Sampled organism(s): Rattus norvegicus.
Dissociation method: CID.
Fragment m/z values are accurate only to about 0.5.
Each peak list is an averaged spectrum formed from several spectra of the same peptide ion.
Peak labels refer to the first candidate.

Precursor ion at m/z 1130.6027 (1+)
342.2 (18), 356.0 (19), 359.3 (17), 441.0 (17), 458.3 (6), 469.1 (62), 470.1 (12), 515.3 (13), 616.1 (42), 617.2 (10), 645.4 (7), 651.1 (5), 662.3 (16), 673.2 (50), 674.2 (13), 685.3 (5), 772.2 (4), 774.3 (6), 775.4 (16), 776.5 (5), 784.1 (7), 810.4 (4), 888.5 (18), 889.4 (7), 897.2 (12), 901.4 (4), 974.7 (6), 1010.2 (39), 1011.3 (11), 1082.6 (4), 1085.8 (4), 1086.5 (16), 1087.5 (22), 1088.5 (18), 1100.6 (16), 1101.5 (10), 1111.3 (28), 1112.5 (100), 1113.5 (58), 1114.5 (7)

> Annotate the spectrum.
342.2 is y3-NH3, 356.0 is b3, 359.3 is y3, 469.1 is b4, 470.1 is b4 iso1, 515.3 is y5, 616.1 is b5, 617.2 is b5 iso1, 662.3 is y6, 673.2 is b6, 674.2 is b6 iso1, 775.4 is y7, 776.5 is y7 iso1, 888.5 is y8, 889.4 is y8 iso1, 1112.5 is p-H2O

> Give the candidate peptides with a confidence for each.
C[Pyro-carbamidomethyl]VLIFGVPSR - 99%